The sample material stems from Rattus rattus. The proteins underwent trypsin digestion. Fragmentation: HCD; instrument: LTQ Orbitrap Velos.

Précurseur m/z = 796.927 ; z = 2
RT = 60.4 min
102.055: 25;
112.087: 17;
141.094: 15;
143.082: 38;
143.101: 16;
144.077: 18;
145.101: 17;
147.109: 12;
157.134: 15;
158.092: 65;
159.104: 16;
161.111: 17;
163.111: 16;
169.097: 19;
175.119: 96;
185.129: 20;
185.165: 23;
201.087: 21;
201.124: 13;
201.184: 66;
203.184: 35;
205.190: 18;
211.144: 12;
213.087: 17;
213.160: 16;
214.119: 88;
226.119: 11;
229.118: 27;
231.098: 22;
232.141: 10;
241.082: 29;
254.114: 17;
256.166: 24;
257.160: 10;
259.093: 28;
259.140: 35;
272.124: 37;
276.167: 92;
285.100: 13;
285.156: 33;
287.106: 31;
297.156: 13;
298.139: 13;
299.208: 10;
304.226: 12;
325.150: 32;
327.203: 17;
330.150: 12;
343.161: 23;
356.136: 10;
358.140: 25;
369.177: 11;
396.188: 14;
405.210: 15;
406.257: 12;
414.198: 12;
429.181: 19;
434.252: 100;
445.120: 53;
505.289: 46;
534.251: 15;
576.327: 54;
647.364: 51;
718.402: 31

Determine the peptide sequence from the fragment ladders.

Neutral precursor mass: 1591.839 Da, from m/z 796.927 at charge 2+.

y series, C-terminal residue first, counted from water plus a proton (19.018):
y1 175.119: +156.101 = R
y2 276.167: +101.048 = T
y3 405.210: +129.043 = E
y4 534.251: +129.041 = E
Intact peptide (MH+) less the final y ion: 1058.60 = a gap, not read here

b ions, from the N-terminus, starting at a proton (1.007):
b1 434.252: +433.245 = E with the terminal +304.21
b2 505.289: +71.037 = A
b3 576.327: +71.038 = A
b4 647.364: +71.037 = A
b5 718.402: +71.038 = A

Joining the ladders at b 718.402 and y 534.251: 341.20 = a gap, not read here

That gives (itraq8)-EAAAA{341.20}EETR; these steps do not settle the rest.

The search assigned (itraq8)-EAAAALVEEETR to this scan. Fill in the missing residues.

LVE weighs 341.195, for the gap of 341.20.
Calculated mass 1591.836 Da; observed 1591.839 Da.

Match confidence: very strong
Fragment matches: 434.252 b1+ | 175.119 y1+ | 276.167 y2+ | 214.119 int(AAA) | 158.092 y1-NH3+ | 576.327 b3+ | 647.364 b4+ | 505.289 b2+ | 259.140 y2-NH3+ | 285.156 int(AAAA) | 718.402 b5+ | 102.055 imm E | 256.166 int(AAL) | 112.087 imm R-NH3 | 327.203 int(AAAL) | 405.210 y3+ | 534.251 y4+ | 406.257 a1+